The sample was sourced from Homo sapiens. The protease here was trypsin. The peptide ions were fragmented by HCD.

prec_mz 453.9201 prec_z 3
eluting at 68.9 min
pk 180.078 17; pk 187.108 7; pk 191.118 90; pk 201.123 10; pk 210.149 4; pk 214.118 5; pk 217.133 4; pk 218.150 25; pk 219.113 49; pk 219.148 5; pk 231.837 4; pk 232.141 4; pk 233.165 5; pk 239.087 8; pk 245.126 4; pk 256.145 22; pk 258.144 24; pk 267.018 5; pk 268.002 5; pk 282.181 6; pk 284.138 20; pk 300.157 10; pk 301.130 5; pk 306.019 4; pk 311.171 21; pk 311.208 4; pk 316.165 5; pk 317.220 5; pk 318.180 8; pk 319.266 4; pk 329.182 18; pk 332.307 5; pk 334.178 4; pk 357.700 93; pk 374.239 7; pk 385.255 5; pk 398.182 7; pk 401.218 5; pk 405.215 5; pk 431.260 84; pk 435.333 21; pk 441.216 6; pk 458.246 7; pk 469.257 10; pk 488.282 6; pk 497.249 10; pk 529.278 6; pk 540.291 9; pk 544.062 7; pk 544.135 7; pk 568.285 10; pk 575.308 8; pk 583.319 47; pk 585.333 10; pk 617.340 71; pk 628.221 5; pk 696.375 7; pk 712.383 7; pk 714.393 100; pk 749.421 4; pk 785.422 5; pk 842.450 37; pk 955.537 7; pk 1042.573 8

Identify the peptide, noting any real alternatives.
AFVSLGAPWGGVAK (confidence 0.99)

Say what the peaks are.
187.108 -> internal-VS, 191.118 -> a(2), 201.123 -> y(2)-NH3, 214.118 -> internal-GGV, 218.150 -> y(2), 219.113 -> b(2), 256.145 -> internal-PW-CO, 258.144 -> internal-SLG, 284.138 -> internal-PW, 301.130 -> internal-WGG, 316.165 -> internal-FVS-H2O, 317.220 -> y(3), 318.180 -> b(3), 329.182 -> internal-SLGA, 334.178 -> internal-FVS, 357.700 -> y(7)++, 374.239 -> y(4), 398.182 -> internal-PWGG, 405.215 -> b(4), 431.260 -> y(5), 497.249 -> internal-PWGGV, 568.285 -> internal-PWGGVA, 617.340 -> y(6), 714.393 -> y(7), 785.422 -> y(8), 842.450 -> y(9), 955.537 -> y(10), 1042.573 -> y(11)

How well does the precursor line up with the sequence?
The calculated m/z comes out at 453.9188, for an error of +2.8 ppm.

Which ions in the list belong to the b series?
b2, b3 and b4.